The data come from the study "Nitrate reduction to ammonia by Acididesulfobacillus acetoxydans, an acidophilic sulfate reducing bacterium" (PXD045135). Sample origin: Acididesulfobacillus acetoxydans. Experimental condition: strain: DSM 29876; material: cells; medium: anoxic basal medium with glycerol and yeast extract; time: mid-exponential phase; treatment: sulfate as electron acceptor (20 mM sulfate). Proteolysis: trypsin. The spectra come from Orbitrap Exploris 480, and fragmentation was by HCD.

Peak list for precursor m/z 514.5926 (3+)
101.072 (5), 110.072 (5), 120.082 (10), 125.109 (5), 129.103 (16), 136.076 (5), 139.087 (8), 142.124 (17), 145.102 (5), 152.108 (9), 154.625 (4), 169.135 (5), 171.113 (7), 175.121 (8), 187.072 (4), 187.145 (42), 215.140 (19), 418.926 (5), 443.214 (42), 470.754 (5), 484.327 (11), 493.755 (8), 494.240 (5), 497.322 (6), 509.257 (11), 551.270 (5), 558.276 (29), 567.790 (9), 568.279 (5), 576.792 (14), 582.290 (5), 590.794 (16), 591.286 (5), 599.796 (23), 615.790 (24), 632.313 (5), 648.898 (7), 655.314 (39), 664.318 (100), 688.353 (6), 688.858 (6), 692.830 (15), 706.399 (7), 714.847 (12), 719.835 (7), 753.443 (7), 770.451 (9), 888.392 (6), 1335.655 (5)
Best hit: LTPDKVGGILAQYE with a calcium ion in place of two protons (+37.947 Da) (unlocalised), toss-up
Observed mass: 1540.756 Da
Labelled peaks: y12++ 664.318, y12+++ 443.214, a2 187.145, y12-H2O++ 655.314, y10++ 558.276, y11++ 615.790, b2 215.140, y13++ 714.847, int(GI) 171.113, y8 888.392, imm(Y) 136.076, imm(Q) 101.072